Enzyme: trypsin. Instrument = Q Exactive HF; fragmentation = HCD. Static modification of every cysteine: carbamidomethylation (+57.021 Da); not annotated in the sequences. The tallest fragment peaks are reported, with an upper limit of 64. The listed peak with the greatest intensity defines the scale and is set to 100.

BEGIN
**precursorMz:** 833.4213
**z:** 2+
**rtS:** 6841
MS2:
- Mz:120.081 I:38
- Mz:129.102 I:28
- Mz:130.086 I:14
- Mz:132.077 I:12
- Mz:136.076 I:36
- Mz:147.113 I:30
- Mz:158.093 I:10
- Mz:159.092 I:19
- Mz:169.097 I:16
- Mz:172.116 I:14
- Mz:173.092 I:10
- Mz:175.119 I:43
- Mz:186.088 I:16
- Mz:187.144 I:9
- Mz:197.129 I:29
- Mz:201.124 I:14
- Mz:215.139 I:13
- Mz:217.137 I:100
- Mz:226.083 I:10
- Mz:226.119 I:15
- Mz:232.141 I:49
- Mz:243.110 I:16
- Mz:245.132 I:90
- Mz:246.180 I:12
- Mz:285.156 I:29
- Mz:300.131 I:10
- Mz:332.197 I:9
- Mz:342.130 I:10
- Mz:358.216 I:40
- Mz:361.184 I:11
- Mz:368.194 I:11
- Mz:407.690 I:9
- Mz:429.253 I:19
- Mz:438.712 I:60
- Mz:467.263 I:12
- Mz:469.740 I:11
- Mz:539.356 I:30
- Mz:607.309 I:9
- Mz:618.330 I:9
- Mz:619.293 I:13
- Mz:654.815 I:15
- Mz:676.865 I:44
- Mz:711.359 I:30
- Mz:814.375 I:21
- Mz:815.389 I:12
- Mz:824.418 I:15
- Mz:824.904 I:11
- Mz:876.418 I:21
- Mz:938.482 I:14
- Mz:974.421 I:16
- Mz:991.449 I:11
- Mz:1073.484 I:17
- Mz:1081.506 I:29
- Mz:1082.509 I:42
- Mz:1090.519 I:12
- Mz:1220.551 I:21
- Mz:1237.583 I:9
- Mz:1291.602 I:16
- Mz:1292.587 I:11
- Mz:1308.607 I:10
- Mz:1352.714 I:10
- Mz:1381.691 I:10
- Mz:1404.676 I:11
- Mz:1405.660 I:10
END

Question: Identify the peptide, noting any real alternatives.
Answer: MILAFVDEETREGR (firm)

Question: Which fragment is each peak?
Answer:
217.137,a2
245.132,b2
438.712,y7(2+)
232.141,y2
175.119,y1
358.216,b3
120.081,immonium F
711.359,y12(2+)
876.418,y7
1220.551,y10-NH3
429.253,b4
1073.484,y9-NH3
1291.602,y11-NH3
974.421,y8-NH3
654.815,y11(2+)
824.418,precursor-H2O(2+)
619.293,y10(2+)
1090.519,y9
361.184,y3
824.904,precursor-NH3(2+)
1404.676,y12-NH3
991.449,y8
158.093,y1-NH3
1237.583,y10
332.197,int(LAF)
618.330,y5